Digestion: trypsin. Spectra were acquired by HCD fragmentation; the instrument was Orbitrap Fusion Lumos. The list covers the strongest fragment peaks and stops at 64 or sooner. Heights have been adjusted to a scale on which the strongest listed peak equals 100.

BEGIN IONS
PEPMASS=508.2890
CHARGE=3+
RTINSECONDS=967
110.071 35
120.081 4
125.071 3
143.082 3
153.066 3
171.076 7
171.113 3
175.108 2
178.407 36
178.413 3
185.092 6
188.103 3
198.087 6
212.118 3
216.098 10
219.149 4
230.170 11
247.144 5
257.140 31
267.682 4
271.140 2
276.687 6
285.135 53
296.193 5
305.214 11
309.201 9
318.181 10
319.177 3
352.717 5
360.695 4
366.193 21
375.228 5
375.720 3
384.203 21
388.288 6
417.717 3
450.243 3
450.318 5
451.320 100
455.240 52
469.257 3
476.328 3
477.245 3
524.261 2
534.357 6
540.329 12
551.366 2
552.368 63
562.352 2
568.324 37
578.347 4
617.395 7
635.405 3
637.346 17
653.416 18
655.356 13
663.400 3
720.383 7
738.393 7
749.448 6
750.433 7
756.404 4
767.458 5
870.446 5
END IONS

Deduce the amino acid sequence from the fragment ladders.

Precursor at m/z 508.2890 and 3+, hence neutral mass 1521.845 Da.

Series: y; read from: C-terminus; start: water plus a proton (19.018):
y1 451.320: +432.302 = K(+304.21)
y2 552.368: +101.048 = T
y3 653.416: +101.048 = T
y4 767.458: +114.042 = N
From the last y ion up to MH+: 755.39 = an unread stretch

b series from the N-terminal end, starting value H+ (1.007):
b2 285.135: +284.128 = a gap (could be F + H, in either order)
b3 384.203: +99.068 = V
b4 455.240: +71.037 = A
b5 568.324: +113.084 = L/I
b6 655.356: +87.032 = S
b7 756.404: +101.048 = T
b8 870.446: +114.042 = N
What is left from the last b ion to MH+ less water: 634.40 = an unread stretch

Sequence with mass gaps: [284.128]VALSTNTTK(+304.21). Leu and Ile weigh the same, so both are written L.

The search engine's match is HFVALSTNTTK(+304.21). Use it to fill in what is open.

- HF: calculated 284.127, observed 284.128
The whole peptide comes to 1521.848 Da, against 1521.845 measured.

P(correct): 0.99
Peak labels: y1 = 451.320; y2 = 552.368; b2 = 285.135; b4 = 455.240; b5 = 568.324; Imm-H = 110.071; a2 = 257.140; b3 = 384.203; b3-H2O = 366.193; y3 = 653.416; b6-H2O = 637.346; b6 = 655.356; a5 = 540.329; tag ion = 305.214; int. TN = 216.098; int. FVA = 318.181; y4-NH3 = 750.433; b7-H2O = 738.393; y2-H2O = 534.357; y4-H2O = 749.448; y2²⁺ = 276.687; int. TN-H2O = 198.087; y4-H2O²⁺ = 375.228; b8 = 870.446; y4 = 767.458; int. FV = 247.144; b7 = 756.404; int. FV-CO = 219.149; y2-H2O²⁺ = 267.682; Imm-F = 120.081; y3-H2O = 635.405; int. TN-CO = 188.103; b6-H2O²⁺ = 319.177; b9-H2O²⁺ = 477.245; y4-NH3²⁺ = 375.720; int. VA = 171.113